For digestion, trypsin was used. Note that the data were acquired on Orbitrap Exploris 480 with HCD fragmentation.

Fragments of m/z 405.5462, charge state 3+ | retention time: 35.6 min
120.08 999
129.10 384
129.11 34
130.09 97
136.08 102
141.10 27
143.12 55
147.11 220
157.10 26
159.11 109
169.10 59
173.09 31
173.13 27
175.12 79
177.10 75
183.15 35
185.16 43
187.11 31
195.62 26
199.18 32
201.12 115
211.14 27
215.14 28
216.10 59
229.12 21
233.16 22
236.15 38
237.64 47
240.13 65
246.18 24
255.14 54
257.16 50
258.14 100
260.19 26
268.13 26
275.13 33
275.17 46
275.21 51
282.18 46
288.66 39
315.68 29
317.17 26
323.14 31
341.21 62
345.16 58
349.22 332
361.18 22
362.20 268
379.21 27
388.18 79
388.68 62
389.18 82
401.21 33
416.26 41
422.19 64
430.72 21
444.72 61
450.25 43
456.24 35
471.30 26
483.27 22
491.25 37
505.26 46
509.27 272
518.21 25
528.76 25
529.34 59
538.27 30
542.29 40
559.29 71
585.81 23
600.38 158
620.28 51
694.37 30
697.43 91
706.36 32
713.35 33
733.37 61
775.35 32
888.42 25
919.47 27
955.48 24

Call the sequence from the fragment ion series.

From precursor m/z 405.5462 and charge 3+, the neutral mass comes to 1213.617 Da.

y series, C-terminal residue first, counted from water plus a proton (19.018):
y1 147.11: +128.09 = K
y2 275.17: +128.06 = Q
y3 362.20: +87.03 = S
y4 509.27: +147.07 = F
y6 713.35: +204.08 = a gap, perhaps F + G
y8 955.48: +242.13 = a gap, perhaps E + L/I, or K + N
Subtract the last y ion from the whole peptide (MH+): 259.14 = a gap, perhaps K + M

Reading from the N-terminal end, the b series starts at a proton (1.007):
b? 389.18: +388.17 = unidentified residues
b? 559.29: +170.11 = a gap, perhaps A + V, or G + L/I
b? 706.36: +147.07 = F

From b 389.18, y 955.48 and the neutral mass: 129.03 = E
From b 389.18, y 713.35 and the neutral mass: 113.10 = L/I
From b 559.29, y 713.35 and the neutral mass: 57.01 = G

Reading, N- to C-terminus: <gap 259.14>ELGFFSQK (unresolved stretches are given as masses). Each L may be isoleucine.

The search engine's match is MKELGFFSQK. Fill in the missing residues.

259.14 Da is MK, whose residues add up to 259.135.
Calculated mass 1213.617 Da; observed 1213.617 Da.

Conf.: 99%
Assigned peaks: 147.11 -> y1, 275.17 -> y2, 362.20 -> y3, 509.27 -> y4, 255.14 -> y4++, 713.35 -> y6, 955.48 -> y8, 542.29 -> y9++, 389.18 -> b3, 559.29 -> b5, 706.36 -> b6, 129.10 -> y1-H2O, 130.09 -> y1-NH3, 257.16 -> y2-H2O, 258.14 -> y2-NH3, 173.09 -> y3-NH3++, 491.25 -> y4-H2O, 361.18 -> a3, 120.08 -> Imm-F